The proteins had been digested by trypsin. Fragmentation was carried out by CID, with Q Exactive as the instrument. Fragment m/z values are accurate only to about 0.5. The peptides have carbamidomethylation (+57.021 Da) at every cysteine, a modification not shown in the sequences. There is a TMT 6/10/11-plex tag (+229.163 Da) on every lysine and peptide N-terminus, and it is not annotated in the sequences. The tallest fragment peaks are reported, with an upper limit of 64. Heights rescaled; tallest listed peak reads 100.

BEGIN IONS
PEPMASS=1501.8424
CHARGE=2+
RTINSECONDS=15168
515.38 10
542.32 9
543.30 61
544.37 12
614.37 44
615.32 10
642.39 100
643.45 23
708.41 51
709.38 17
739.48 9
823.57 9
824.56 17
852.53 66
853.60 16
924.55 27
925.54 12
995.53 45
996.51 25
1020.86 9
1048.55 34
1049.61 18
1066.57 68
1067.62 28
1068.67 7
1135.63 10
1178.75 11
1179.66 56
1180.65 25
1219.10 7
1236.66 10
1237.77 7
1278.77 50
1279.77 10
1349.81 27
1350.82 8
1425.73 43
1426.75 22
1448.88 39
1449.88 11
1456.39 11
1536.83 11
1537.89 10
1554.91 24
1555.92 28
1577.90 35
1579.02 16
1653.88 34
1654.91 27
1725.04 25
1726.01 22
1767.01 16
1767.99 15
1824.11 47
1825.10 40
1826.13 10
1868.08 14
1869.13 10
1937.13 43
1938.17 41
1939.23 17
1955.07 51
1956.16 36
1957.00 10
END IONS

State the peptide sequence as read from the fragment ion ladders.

The precursor ion (m/z 1501.8424, charge 2+) has a neutral mass of 3001.670 Da.

y series read C-terminus first; origin at water plus a proton (19.018):
y(n) 708.41: +689.39 = a gap of unknown composition
y(n) 823.57: +115.16 = D
y(n) 924.55: +100.98 = T
y(n) 995.53: +70.98 = A
y(n) 1066.57: +71.04 = A
y(n) 1179.66: +113.09 = L/I
y(n) 1278.77: +99.11 = V
y(n) 1425.73: +146.96 = F
y(n) 1554.91: +129.18 = E
y(n) 1653.88: +98.97 = V
y(n) 1767.01: +113.13 = L/I
y(n) 1868.08: +101.07 = T
y(n) 1955.07: +86.99 = S
Subtract the last y ion from the whole peptide (MH+): 1047.61 = a gap of unknown composition

Reading the b ions from the N-terminus, with a proton (1.007) as the start:
b(n) 543.30: +542.29 = a gap of unknown composition
b(n) 642.39: +99.09 = V
b(n) 739.48: +97.09 = P
b(n) 852.53: +113.05 = L/I
b(n) 1048.55: +196.02 = a gap (could be P + V, in either order)
b(n) 1135.63: +87.08 = S
b(n) 1236.66: +101.03 = T
b(n) 1349.81: +113.15 = L/I
b(n) 1448.88: +99.07 = V
b(n) 1577.90: +129.02 = E
b(n) 1725.04: +147.14 = F
b(n) 1824.11: +99.07 = V
b(n) 1937.13: +113.02 = L/I

So far the sequence reads {542.29}VPL{196.02}STLVEFVLAATD{689.39}, with masses in place of the unread parts. Leu and Ile weigh the same, so both are written L.

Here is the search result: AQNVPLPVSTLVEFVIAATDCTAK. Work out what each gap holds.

- (tmt)-AQN: calculated 542.302, observed 542.29
- PV: calculated 196.121, observed 196.02
- C(cam)TAK(tmt): calculated 689.373, observed 689.39
Peptide mass: 3001.656 Da (calculated).

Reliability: secure
Fragment assignments: a3 (515.38), b3 (543.30), b3 isotope (544.37), a4 (614.37), b4 (642.39), b4 isotope (643.45), y4 (708.41), y4 isotope (709.38), b5 (739.48), y5 (823.57), a6 (824.56), b6 (852.53), b6 isotope (853.60), y6 (924.55), y6 isotope (925.54), y7 (995.53), y7 isotope (996.51), b8 (1048.55), b8 isotope (1049.61), y8 (1066.57), y8 isotope (1067.62), b9 (1135.63), y9 (1179.66), y9 isotope (1180.65), b10 (1236.66), b10 isotope (1237.77), y10 (1278.77), y10 isotope (1279.77), b11 (1349.81), b11 isotope (1350.82), y11 (1425.73), y11 isotope (1426.75), b12 (1448.88), b12 isotope (1449.88), y12-H2O (1536.83), y12-H2O isotope (1537.89), y12 (1554.91), y12 isotope (1555.92), b13 (1577.90), b13 isotope (1579.02), y13 (1653.88), y13 isotope (1654.91), b14 (1725.04), b14 isotope (1726.01), y14 (1767.01), y14 isotope (1767.99), b15 (1824.11), b15 isotope (1825.10), y15 (1868.08), y15 isotope (1869.13), b16 (1937.13), b16 isotope (1938.17), y16 (1955.07), y16 isotope (1956.16)